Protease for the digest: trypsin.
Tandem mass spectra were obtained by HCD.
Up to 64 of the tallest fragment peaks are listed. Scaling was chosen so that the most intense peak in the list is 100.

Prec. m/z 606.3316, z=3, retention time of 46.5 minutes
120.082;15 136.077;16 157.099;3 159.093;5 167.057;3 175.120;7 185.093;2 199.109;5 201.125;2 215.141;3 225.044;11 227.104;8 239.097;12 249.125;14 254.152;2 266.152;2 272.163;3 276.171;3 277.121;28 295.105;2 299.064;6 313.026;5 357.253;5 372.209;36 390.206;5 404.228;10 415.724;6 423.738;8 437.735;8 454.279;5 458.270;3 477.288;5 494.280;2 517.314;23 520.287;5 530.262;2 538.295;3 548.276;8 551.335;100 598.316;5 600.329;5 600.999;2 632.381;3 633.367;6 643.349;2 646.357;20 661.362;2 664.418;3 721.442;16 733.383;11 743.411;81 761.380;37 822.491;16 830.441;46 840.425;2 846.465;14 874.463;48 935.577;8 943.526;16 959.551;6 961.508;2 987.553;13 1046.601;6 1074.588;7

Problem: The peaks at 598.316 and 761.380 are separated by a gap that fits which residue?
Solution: The spacing of 163.064 matches tyrosine (Y), whose residue mass is 163.063.

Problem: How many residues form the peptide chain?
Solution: The peptide is 15 residues long.

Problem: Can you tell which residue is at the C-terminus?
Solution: Residue: arginine (R).

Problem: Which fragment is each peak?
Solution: 743.411 is y6+ | 874.463 is b7+ | 830.441 is y7+ | 761.380 is b6+ | 372.209 is y6++ | 517.314 is y4+ | 646.357 is y5+ | 943.526 is y8+ | 136.077 is imm. Y | 846.465 is a7+ | 987.553 is b8+ | 733.383 is a6+ | 404.228 is y3+ | 227.104 is PE internal | 437.735 is b7++ | 1074.588 is b9+ | 175.120 is y1+ | 415.724 is y7++ | 959.551 is a8+ | 598.316 is b5+ | 159.093 is imm. W | 199.109 is PE-CO internal | 600.329 is p-H2O+++ | 215.141 is LT internal | 157.099 is PS-CO internal | 201.125 is LS internal | 494.280 is b8++ | 185.093 is PS internal | 661.362 is PSYLLS internal

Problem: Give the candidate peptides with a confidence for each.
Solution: WRAPSYLLSPELTQR, 0.99

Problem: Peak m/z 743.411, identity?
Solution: It is y6+ at m/z 743.411: the last 6 residues (PELTQR), charge 1+.

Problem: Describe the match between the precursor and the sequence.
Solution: The mass error is +5.4 ppm, as the calculated m/z is 606.3283.

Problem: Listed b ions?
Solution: b5, b6, b7, b8 and b9.